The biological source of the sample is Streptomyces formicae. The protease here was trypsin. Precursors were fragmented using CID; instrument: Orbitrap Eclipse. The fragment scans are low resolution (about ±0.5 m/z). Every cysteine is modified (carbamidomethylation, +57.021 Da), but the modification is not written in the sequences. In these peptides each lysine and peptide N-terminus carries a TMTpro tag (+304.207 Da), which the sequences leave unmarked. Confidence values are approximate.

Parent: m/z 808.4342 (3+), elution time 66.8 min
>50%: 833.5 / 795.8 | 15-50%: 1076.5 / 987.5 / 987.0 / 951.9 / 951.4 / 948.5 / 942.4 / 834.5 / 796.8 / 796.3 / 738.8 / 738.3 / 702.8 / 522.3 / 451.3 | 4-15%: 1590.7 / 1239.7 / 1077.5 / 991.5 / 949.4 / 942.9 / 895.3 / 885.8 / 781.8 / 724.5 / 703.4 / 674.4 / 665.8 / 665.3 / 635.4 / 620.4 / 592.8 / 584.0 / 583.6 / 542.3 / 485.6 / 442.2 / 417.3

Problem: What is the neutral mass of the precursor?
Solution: Evaluating 3 × (m/z − 1.00728) gives 2422.281 Da.

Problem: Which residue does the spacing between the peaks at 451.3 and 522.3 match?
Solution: Gap: 71.0 | Match: alanine (A) | Residue mass: 71.0

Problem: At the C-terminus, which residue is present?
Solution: Lysine (K).

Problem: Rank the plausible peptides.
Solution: HPCVGDLTYGADPTLAK
Conf.: high, 99%

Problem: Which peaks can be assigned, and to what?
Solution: 795.8 -> b12^2, 833.5 -> y5, 522.3 -> y2, 738.3 -> b11^2, 987.0 -> b16^2, 951.4 -> b15^2, 948.5 -> y6, 1076.5 -> y8, 451.3 -> y1, 942.4 -> a6 or b15-H2O^2, 834.5 -> y5+i, 702.8 -> b10^2, 592.8 -> b8^2, 665.3 -> b9-H2O^2, 1590.7 -> b12, 442.2 -> b1, 542.3 -> b7^2, 674.4 -> b9^2, 485.6 -> b6^2, 635.4 -> y3, 991.5 -> y16^2, 895.3 -> b14^2, 949.4 -> y6+i, 417.3 -> y5^2, 885.8 -> b14-H2O^2, 584.0 -> b8-H2O^2, 1077.5 -> y8+i, 620.4 -> y9^2, 1239.7 -> y9